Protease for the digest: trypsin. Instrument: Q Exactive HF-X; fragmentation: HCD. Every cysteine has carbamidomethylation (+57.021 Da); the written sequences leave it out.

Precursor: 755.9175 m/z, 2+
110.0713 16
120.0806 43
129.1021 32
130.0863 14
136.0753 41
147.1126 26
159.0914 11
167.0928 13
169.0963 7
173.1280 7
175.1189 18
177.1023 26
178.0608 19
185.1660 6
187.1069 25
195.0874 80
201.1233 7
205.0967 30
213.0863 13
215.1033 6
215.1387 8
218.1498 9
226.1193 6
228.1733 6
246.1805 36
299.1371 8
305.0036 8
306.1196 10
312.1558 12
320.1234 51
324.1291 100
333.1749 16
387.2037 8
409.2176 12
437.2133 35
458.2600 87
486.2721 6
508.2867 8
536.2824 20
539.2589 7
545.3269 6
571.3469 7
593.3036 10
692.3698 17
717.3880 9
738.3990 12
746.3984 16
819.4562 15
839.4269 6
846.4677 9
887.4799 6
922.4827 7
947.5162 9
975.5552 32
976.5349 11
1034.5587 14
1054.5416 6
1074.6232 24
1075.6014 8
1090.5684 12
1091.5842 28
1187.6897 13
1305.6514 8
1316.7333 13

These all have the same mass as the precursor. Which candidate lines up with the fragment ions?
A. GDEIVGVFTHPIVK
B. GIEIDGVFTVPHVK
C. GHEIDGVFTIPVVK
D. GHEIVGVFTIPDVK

D, sequence GHEIVGVFTIPDVK. Number of matched b and y ions: 2 for A, 2 for B, 8 for C and 15 for D.

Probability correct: 0.99
Annotated peaks:
147.1126	y1
246.1805	y2
458.2600	y4
571.3469	y5
819.4562	y7
975.5552	y9
1074.6232	y10
1187.6897	y11
1316.7333	y12
195.0874	b2
324.1291	b3
437.2133	b4
536.2824	b5
593.3036	b6
692.3698	b7
129.1021	y1-H2O
130.0863	y1-NH3
306.1196	b3-H2O
922.4827	b9-H2O
167.0928	a2
409.2176	a4
508.2867	a5
187.1069	internal DV-CO
213.0863	internal PD
215.1033	internal DV
215.1387	internal TI
312.1558	internal PDV
110.0713	imm(H)
120.0806	imm(F)